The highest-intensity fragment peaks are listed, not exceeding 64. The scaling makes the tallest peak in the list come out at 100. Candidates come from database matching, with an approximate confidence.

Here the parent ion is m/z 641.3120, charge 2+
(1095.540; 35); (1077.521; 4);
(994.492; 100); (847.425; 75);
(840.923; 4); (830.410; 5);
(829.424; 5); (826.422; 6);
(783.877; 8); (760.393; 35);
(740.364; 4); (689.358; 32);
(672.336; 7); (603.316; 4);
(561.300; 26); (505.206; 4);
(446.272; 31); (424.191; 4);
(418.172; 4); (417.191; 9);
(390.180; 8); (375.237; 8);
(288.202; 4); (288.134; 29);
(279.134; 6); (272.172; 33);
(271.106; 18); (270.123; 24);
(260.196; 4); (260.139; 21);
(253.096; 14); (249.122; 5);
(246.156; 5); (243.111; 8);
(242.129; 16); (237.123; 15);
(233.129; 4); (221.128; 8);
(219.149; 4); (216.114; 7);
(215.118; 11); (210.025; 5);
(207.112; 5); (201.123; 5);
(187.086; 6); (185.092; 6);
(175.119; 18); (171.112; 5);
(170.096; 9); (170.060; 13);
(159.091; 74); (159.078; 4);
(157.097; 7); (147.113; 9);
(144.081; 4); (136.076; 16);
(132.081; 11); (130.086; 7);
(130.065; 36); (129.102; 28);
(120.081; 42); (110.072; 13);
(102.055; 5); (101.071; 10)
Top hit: WTFSAQN[Deamidated]ASLR
Match confidence: high, 99%
Could also be: -
Calculated mass: 1280.6150 Da
Precursor error: -4.3 ppm
Share of listed intensity explained: 61%
Bonds covered: 10 of 10
Protein: Macrosialin (CD68, P34810)
Location: 255-265
Taxon: Homo sapiens
Residues whose order the peaks leave open: none
Assignments: 101.07 (imm(Q)) | 120.08 (imm(F)) | 159.08 (internal SA) | 159.09 (imm(W)) | 175.12 (y1) | 201.12 (internal SL) | 221.13 (internal TF-CO) | 249.12 (internal TF) | 260.14 (a2) | 270.12 (b2-H2O) | 288.13 (b2) | 288.20 (y2) | 375.24 (y3) | 417.19 (b3-H2O) | 446.27 (y4) | 561.30 (y5) | 672.34 (y6-NH3) | 689.36 (y6) | 760.39 (y7) | 847.43 (y8) | 994.49 (y9) | 1095.54 (y10)

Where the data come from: The sample was prepared from Homo sapiens. Recorded for this sample: material: lung tissue; clinical group: lung adenocarcinoma tumor; method: nanoLC-MS/MS, Q Exactive Plus, data-dependent, label-free. Note that fragmentation was by HCD.